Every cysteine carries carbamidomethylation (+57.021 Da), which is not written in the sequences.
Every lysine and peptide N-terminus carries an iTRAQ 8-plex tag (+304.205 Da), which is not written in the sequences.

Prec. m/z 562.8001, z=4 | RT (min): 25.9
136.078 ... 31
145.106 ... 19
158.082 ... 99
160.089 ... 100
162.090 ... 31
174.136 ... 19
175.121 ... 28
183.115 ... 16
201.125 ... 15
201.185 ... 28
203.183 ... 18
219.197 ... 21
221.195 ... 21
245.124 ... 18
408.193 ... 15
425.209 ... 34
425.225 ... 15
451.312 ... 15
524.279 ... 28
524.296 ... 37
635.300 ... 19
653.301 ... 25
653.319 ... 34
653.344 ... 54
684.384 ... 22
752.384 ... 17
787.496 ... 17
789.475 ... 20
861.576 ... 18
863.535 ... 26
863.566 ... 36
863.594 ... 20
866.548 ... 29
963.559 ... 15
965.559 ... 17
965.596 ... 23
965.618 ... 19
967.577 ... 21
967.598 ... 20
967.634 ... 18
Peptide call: KEISEGDEVEVYSR, near certain, 99%
PTMs: only the fixed ones; Molecular formula: C83[13C]14H158N24[15N]2O34; Error: -5.8 ppm; Matched intensity: 25%; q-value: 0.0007; Observed mass: 2247.171 Da
What each peak is:
136.078 ... 31 = immonium Y
145.106 ... 19 = unassigned
158.082 ... 99 = unassigned
160.089 ... 100 = unassigned
162.090 ... 31 = unassigned
174.136 ... 19 = unassigned
175.121 ... 28 = y1
183.115 ... 16 = unassigned
201.125 ... 15 = unassigned
201.185 ... 28 = unassigned
203.183 ... 18 = unassigned
219.197 ... 21 = unassigned
221.195 ... 21 = unassigned
245.124 ... 18 = y2-NH3
408.193 ... 15 = y3-NH3
425.209 ... 34 = y3
425.225 ... 15 = unassigned
451.312 ... 15 = unassigned
524.279 ... 28 = y4
524.296 ... 37 = unassigned
635.300 ... 19 = y5-H2O
653.301 ... 25 = unassigned
653.319 ... 34 = y5
653.344 ... 54 = unassigned
684.384 ... 22 = b7++
752.384 ... 17 = y6
787.496 ... 17 = unassigned
789.475 ... 20 = unassigned
861.576 ... 18 = unassigned
863.535 ... 26 = unassigned
863.566 ... 36 = unassigned
863.594 ... 20 = unassigned
866.548 ... 29 = b2
963.559 ... 15 = unassigned
965.559 ... 17 = unassigned
965.596 ... 23 = unassigned
965.618 ... 19 = unassigned
967.577 ... 21 = unassigned
967.598 ... 20 = unassigned
967.634 ... 18 = unassigned

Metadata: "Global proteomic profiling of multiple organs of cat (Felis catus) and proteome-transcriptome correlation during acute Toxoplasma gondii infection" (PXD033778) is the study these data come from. Material from Felis catus was analysed. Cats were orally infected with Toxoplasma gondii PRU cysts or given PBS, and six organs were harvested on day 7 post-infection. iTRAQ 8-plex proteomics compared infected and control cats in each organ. Experimental condition: time: 7 days post-infection. Peptides were generated by digestion with trypsin. Data acquired on TripleTOF 5600.